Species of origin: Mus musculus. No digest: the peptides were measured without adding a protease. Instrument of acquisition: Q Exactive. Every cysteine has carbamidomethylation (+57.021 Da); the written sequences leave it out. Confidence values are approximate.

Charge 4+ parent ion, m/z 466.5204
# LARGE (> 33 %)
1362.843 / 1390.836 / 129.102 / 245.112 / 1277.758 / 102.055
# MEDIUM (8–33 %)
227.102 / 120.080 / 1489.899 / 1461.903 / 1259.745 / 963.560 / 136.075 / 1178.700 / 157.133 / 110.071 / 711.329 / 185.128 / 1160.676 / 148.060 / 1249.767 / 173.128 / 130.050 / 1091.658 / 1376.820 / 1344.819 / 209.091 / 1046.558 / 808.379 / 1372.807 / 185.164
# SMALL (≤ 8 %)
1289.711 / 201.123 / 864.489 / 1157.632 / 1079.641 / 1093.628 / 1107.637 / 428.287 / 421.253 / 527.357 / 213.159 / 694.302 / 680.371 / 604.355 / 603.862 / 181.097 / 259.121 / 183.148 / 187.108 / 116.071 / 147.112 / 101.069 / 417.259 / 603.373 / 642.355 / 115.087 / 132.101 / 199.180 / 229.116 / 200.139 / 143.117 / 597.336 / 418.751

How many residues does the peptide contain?
The peptide is 17 residues long.

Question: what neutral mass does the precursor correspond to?
(m/z − 1.00728) × 4 = 1862.052 Da.

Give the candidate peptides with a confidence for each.
ALVHKDTVVKSVIVEPE
Certainty: 99%

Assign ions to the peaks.
- 102.055: E immonium
- 110.071: H immonium
- 130.050: y1-H2O
- 148.060: y1
- 157.133: a2
- 173.128: internal TV-CO
- 185.128: b2
- 185.164: internal LV-CO
- 187.108: internal SV
- 201.123: internal TV
- 213.159: internal LV
- 227.102: y2-H2O
- 229.116: internal VE
- 245.112: y2
- 421.253: b4
- 428.287: internal TVVK
- 864.489: b8
- 963.560: b9
- 1091.658: b10
- 1160.676: b11-H2O
- 1259.745: b12-H2O
- 1277.758: b12
- 1362.843: a13
- 1390.836: b13
- 1461.903: a14
- 1489.899: b14

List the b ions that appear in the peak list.
b2, b4, b8, b9, b10, b12, b13 and b14.